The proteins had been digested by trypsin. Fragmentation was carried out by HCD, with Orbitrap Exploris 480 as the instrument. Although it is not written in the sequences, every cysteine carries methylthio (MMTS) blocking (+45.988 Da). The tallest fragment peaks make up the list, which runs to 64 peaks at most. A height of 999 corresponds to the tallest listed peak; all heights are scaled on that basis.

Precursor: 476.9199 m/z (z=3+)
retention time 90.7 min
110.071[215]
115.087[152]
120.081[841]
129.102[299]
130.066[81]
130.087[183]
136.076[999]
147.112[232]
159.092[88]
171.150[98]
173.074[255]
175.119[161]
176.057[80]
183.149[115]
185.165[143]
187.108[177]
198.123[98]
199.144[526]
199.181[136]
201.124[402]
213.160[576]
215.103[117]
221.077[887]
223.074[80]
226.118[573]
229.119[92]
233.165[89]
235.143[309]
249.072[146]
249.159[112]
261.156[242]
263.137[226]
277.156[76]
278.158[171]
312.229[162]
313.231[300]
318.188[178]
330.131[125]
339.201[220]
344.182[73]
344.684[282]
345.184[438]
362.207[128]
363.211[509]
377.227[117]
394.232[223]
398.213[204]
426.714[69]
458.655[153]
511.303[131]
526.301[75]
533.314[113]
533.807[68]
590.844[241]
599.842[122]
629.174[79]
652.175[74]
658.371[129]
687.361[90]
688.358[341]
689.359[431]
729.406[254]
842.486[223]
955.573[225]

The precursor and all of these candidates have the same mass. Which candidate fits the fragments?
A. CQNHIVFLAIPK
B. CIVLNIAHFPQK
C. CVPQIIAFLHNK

C, CVPQIIAFLHNK.

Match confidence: 99%
Fragment annotation: 147.112 (y1); 261.156 (y2); 398.213 (y3); 511.303 (y4); 658.371 (y5); 729.406 (y6); 842.486 (y7); 955.573 (y8); 590.844 (y10 2+); 394.232 (y10 3+); 249.072 (b2); 129.102 (y1-H2O); 130.087 (y1-NH3); 533.807 (y9-NH3 2+); 221.077 (a2); 339.201 (internal PQI); 110.071 (imm(H)); 120.081 (imm(F))